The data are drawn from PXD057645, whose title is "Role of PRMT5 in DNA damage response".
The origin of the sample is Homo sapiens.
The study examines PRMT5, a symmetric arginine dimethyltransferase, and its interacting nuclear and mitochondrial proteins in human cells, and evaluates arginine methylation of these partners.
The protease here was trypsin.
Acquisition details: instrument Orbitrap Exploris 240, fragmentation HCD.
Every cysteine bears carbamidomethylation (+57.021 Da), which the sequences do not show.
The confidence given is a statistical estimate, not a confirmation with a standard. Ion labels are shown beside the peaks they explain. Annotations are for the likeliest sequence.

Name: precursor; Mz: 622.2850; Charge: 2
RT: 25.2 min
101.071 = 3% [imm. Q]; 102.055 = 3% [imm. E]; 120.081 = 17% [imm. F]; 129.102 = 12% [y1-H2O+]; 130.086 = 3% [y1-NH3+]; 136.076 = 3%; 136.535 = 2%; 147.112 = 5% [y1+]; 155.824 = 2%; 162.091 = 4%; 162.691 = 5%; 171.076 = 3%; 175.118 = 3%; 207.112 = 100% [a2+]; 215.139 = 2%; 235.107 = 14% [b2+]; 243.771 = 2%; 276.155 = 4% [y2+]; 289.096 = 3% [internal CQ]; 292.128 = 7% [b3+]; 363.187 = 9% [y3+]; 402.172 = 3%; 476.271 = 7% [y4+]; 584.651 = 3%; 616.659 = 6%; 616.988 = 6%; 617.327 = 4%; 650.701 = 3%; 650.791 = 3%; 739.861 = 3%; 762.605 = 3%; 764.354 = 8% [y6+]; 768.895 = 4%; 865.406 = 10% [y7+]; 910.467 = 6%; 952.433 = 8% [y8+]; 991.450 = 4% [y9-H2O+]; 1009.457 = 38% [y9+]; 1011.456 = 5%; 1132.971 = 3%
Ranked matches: {"SFGSTCQLSEK": 0.99}
Modified residues: only the fixed ones
Chemical formula: C51H82N14O20S
Precursor mass error: +0.3 ppm
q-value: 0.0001
Taxon: Homo sapiens
Neutral mass: 1242.555 Da
Order not fixed by the main ion series: S1-F2, C6-Q7